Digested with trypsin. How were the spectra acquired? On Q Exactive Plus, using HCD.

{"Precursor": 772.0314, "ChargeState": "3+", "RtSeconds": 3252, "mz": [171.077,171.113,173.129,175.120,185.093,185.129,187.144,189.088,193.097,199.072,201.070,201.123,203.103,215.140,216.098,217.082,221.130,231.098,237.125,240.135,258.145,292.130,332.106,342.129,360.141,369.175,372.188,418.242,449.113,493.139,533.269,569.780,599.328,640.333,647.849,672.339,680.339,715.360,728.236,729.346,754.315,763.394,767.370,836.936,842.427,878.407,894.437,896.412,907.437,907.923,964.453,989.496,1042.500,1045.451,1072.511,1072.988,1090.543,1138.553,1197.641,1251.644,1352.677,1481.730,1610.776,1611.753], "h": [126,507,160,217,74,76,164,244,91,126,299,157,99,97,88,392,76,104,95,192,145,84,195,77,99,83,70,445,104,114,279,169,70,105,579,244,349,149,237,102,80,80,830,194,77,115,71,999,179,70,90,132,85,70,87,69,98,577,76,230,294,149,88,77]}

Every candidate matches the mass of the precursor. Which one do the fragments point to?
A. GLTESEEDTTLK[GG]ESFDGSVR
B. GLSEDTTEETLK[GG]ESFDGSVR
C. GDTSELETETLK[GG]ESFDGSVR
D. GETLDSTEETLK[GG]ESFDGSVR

The answer is B, GLSEDTTEETLK[GG]ESFDGSVR.

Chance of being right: 0.99
Fragment annotation: 175.120 (y1 +R); 418.242 (y4 +GSV); 533.269 (y5 +D); 680.339 (y6 +F); 767.370 (y7 +S); 896.412 (y8 +E); 1138.553 (y9 +K[GG]); 569.780 (y9++); 1251.644 (y10 +L); 1352.677 (y11 +T); 1481.730 (y12 +E); 1610.776 (y13 +E); 964.453 (y16++ +DTT); 171.113 (b2 +GL); 258.145 (b3 +S); 878.407 (y8-H2O); 240.135 (b3-H2O); 369.175 (b4-H2O); 173.129 (internal LS-CO); 185.093 (internal TT-H2O); 187.144 (internal TL-CO); 189.088 (internal SE-CO); 199.072 (internal SE-H2O); 201.123 (internal LS); 203.103 (internal TT); 215.140 (internal TL); 217.082 (internal SE); 231.098 (internal TE); 342.129 (internal TEE-H2O); 360.141 (internal TEE); 372.188 (internal K[GG]E)